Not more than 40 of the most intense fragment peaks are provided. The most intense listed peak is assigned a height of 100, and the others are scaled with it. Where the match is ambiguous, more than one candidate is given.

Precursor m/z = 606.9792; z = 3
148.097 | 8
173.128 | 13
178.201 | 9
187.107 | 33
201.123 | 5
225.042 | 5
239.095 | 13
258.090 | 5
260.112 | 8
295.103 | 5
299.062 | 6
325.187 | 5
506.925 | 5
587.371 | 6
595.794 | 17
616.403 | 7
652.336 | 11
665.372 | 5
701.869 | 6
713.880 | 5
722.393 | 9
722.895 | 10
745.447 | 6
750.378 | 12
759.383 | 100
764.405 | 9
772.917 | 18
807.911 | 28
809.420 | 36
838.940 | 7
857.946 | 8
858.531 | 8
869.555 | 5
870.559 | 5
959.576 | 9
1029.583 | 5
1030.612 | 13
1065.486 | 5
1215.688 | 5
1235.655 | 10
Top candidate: GPGLKPEGETSHIVDPVS (confidence 0.90)
Mods: none; Formula: C79H127N21O28; Monoisotopic mass: 1817.9159 Da; Precursor error: -0.1 ppm; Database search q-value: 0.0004; Protein: Uncharacterized protein (LOC112287018, A0A2K1K229); Protein positions: 1076-1093; Neutral mass: 1817.916 Da
Identified fragments: b15²⁺ at 759.383, y2-H2O at 187.107, b16²⁺ at 807.911, b12²⁺ at 595.794, b15-H2O²⁺ at 750.378, b13²⁺ at 652.336, b14²⁺ at 701.869, b4 at 325.187

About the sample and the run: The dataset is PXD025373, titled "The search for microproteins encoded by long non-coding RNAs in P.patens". Taxon: Physcomitrium patens. Experimental condition: material: gametophore; extract: endogenous peptides. The peptides were measured without protease digestion. Instrument: Q Exactive HF, HCD.